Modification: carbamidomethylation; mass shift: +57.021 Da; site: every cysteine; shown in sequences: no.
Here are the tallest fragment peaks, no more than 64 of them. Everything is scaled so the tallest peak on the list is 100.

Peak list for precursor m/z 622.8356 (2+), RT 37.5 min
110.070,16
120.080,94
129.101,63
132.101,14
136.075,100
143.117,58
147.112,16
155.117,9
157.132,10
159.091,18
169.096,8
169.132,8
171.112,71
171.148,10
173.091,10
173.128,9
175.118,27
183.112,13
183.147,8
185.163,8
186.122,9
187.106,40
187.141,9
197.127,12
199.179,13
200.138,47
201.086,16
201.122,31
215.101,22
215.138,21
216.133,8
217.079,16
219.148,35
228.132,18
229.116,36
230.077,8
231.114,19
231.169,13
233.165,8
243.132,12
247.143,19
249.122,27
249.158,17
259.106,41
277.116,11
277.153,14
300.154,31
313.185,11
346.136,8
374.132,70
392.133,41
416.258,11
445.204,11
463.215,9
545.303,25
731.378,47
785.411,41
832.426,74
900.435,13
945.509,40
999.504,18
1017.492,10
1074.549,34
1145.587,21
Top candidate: VAELTWEQIR (confidence 0.99)
Mods: none | Elemental formula: C56H89N15O17 | Theoretical neutral mass: 1243.6561 Da | Intensity explained: 28% | Cleavages seen: 8 of 9 | Observed mass: 1243.657 Da | Residues the ladder does not order: Q8-I9
Fragment ions:
mz,ion
143.117,a2
159.091,immonium W
171.112,b2
175.118,y1
300.154,b3
416.258,y3
545.303,y4
731.378,y5
832.426,y6
945.509,y7
1074.549,y8
1145.587,y9

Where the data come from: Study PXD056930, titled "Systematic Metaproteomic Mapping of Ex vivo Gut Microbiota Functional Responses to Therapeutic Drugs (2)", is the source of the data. The sample: organism: human gut metagenome; material: feces (ex vivo cultured gut microbiota). The proteins were cleaved with trypsin. The peptide ions were fragmented by HCD; the mass spectrometer was Orbitrap Exploris 480.